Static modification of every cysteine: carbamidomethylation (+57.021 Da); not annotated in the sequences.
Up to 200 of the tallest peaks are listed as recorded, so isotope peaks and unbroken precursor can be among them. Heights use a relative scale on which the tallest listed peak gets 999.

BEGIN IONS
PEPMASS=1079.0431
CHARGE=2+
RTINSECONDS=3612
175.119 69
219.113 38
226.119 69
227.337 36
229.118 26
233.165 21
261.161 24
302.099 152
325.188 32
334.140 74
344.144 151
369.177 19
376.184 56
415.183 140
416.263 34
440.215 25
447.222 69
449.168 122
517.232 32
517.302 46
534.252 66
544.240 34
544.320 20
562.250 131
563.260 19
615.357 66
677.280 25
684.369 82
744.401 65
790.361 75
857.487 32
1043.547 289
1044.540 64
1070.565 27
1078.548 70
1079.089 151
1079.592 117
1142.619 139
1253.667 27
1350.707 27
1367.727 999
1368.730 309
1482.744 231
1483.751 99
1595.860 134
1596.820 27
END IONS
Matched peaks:
175.119 → y1 +R
416.263 → y3 +LQ
544.320 → y4 +Q
615.357 → y5 +A
744.401 → y6 +E
857.487 → y7 +I
1043.547 → y9 +GE
1142.619 → y10 +V
1367.727 → y12 +PQ
684.369 → y12 2+
1482.744 → y13 +D
229.118 → b2 +LD
344.144 → b3 +D
415.183 → b4 +A
562.250 → b5 +F
790.361 → b7 +LD
1350.707 → y12-NH3
544.240 → b5-H2O
534.252 → a5
219.113 → internal AF
226.119 → internal PQ
233.165 → internal FL-CO
261.161 → internal FL
302.099 → internal DDA
325.188 → internal PQV
334.140 → internal DAF
376.184 → internal FLD
440.215 → internal DPQV
447.222 → internal DAFL
449.168 → internal DDAF
1368.730 → y12 isotope
1483.751 → y13 isotope
Proposed sequence: LDDAFLDPQVGEIEAQLQR
Conf.: 99%
PTMs: none
Calculated mass: 2156.0750 Da
Precursor error: -1.5 ppm
Protein match: Uncharacterized protein (MXAN_3723, Q1D615)
Organism: Myxococcus xanthus
Observed mass: 2156.072 Da
Order not shown by the fragments: L1-D2, P8-Q9, G11-E12, L17-Q18

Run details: Biological source: Myxococcus xanthus DK 1622. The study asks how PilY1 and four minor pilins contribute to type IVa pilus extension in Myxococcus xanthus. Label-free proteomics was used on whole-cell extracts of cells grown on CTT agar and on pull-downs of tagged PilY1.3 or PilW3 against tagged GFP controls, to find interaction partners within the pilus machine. Proteolysis: trypsin. The instrument in this experiment was Q Exactive.